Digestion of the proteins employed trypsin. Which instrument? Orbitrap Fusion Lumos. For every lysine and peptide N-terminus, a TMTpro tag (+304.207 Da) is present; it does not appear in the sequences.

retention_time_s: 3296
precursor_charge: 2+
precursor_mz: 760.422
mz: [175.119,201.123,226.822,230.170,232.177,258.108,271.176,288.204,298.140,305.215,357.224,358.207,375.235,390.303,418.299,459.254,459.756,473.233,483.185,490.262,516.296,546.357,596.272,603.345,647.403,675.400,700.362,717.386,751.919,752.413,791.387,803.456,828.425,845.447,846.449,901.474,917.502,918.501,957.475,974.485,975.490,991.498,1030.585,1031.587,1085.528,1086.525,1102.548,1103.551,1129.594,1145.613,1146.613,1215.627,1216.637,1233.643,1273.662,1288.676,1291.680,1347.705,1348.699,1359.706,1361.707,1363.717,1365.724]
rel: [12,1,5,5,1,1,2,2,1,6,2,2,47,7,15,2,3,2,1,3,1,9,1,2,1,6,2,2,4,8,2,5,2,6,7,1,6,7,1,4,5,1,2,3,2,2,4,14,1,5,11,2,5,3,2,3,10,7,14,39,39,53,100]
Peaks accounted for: y1+ 175.119, y2-NH3+ 271.176, y2+ 288.204, tag ion 305.215, y3-H2O+ 357.224, y3-NH3+ 358.207, y3+ 375.235, a1+ 390.303, b1+ 418.299, y4-NH3+ 473.233, y4+ 490.262, b2+ 546.357, y5+ 603.345, a3+ 647.403, b3+ 675.400, y6-NH3+ 700.362, y6+ 717.386, b4+ 803.456, y7-NH3+ 828.425, y7+ 845.447, b5+ 917.502, y8+ 974.485, b6+ 1030.585, y9-NH3+ 1085.528, y9-NH3+ M+1 1086.525, y9+ 1102.548, b7+ 1145.613, b8-NH3+ 1215.627
Peptide candidates: {"LQEQNIDSLR": "99%"}
Intensity explained: 31%; Bonds covered: 9 of 9